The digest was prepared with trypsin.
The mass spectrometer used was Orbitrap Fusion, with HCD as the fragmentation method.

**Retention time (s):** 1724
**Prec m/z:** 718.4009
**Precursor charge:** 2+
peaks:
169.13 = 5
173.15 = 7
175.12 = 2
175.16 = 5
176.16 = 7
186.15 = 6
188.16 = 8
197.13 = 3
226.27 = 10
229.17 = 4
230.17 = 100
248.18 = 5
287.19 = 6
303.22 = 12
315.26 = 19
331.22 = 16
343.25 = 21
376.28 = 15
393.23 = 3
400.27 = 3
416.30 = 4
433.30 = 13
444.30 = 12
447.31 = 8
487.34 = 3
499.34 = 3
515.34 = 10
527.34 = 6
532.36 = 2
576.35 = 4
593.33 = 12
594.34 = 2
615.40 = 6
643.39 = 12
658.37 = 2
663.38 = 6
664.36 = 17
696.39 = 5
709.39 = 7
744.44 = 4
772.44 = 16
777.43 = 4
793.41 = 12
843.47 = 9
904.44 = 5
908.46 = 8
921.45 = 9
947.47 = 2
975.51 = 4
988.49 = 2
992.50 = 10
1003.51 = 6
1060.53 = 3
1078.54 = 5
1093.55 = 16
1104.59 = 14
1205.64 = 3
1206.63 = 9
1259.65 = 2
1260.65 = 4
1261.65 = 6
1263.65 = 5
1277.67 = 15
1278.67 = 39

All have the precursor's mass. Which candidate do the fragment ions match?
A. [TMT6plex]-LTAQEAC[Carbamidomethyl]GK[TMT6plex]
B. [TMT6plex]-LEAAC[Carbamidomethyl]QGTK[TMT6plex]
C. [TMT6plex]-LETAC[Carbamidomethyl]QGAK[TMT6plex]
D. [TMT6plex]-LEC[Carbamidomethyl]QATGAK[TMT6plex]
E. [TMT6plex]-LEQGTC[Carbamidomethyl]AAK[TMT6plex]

A - [TMT6plex]-LTAQEAC[Carbamidomethyl]GK[TMT6plex]. Count the b and y ions that match: 16 for A, 4 for B, 5 for C, 5 for D and 5 for E.

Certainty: 99%
Assigned peaks: y1 (376.28), y2 (433.30), y3 (593.33), y4 (664.36), y5 (793.41), y6 (921.45), y7 (992.50), y8 (1093.55), b1 (343.25), b2 (444.30), b3 (515.34), b4 (643.39), b5 (772.44), b6 (843.47), b7 (1003.51), b8 (1060.53), y6-NH3 (904.44), a1 (315.26), a2 (416.30), a3 (487.34), a4 (615.40), a5 (744.44), a7 (975.51), precursor-H2O^2 (709.39), intact tag (230.17)